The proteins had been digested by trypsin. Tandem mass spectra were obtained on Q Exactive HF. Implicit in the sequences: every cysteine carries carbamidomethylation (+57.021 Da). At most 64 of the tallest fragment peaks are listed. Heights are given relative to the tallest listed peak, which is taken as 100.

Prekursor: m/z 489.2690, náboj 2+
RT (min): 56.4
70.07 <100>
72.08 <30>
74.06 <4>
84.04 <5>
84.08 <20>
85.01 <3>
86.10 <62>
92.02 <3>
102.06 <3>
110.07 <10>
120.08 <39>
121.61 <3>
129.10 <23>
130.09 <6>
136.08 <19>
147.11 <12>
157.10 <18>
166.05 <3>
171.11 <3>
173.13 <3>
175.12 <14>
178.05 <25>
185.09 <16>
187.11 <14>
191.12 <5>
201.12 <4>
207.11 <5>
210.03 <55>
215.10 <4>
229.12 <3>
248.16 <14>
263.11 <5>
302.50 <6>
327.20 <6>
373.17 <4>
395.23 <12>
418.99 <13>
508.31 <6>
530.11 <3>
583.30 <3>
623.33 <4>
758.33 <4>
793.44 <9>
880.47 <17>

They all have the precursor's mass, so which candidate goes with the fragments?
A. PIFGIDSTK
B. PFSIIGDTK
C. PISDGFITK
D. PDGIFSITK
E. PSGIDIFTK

PSGIDIFTK, option E. Matched ions (b and y): 3 for A, 3 for B, 4 for C, 3 for D and 9 for E.

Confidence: high
Assigned peaks: immonium P = 70.07, immonium L/I = 86.10, immonium F = 120.08, y1-H2O+ = 129.10, immonium K-NH3 = 84.08, a2+ = 157.10, y8+ = 880.47, b2+ = 185.09, y2+ = 248.16, y1+ = 147.11, y3+ = 395.23, y7+ = 793.44, y1-NH3+ = 130.09, y4+ = 508.31, internal ID-CO = 201.12, internal SGID = 373.17, y5+ = 623.33, immonium T = 74.06, b6+ = 583.30, internal ID = 229.12, internal GI = 171.11